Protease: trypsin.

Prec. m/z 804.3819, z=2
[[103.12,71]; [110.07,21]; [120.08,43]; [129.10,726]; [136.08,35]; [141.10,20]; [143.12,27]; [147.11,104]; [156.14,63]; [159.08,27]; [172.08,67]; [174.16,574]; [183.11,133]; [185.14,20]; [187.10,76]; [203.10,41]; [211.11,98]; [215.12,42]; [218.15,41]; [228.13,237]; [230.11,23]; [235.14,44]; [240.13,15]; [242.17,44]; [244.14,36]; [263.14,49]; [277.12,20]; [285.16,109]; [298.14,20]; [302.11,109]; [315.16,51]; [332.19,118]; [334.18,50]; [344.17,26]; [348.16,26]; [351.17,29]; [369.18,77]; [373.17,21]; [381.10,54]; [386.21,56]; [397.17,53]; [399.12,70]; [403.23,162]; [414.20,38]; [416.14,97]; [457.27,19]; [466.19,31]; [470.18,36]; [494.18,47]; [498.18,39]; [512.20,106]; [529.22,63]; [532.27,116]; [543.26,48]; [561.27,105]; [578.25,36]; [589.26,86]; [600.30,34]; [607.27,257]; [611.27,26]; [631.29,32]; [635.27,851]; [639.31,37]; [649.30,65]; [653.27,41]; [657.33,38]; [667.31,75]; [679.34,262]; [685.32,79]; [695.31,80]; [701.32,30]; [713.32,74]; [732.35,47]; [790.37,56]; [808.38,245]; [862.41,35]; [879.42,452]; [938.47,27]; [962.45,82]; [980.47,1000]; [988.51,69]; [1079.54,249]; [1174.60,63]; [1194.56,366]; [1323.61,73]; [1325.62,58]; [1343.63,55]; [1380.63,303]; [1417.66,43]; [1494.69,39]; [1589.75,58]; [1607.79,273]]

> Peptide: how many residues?
15 residues in total.

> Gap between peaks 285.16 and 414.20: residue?
Taking the difference yields 129.04, in agreement with glutamate (E), residue mass 129.04.

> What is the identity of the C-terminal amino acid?
The residue is lysine (K).

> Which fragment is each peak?
120.08 is immonium F, 129.10 is y1-H2O, 211.11 is b2-NH3, 218.15 is y2, 228.13 is b2, 277.12 is EF internal, 285.16 is b3, 332.19 is y3, 348.16 is AEF internal, 386.21 is y4-NH3, 397.17 is b4-NH3, 403.23 is y4, 414.20 is b4, 416.14 is NGED internal, 512.20 is b5-NH3, 529.22 is b5, 532.27 is y5, 679.34 is y6, 790.37 is y7-H2O, 808.38 is y7, 879.42 is y8, 962.45 is y9-H2O, 980.47 is y9, 1079.54 is y10, 1194.56 is y11, 1323.61 is y12, 1380.63 is y13

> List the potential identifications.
{"LNGEDVTAEFEANAK": 0.99}

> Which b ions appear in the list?
b2, b3, b4 and b5.

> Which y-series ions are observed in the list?
y2, y3, y4, y5, y6, y7, y8, y9, y10, y11, y12 and y13.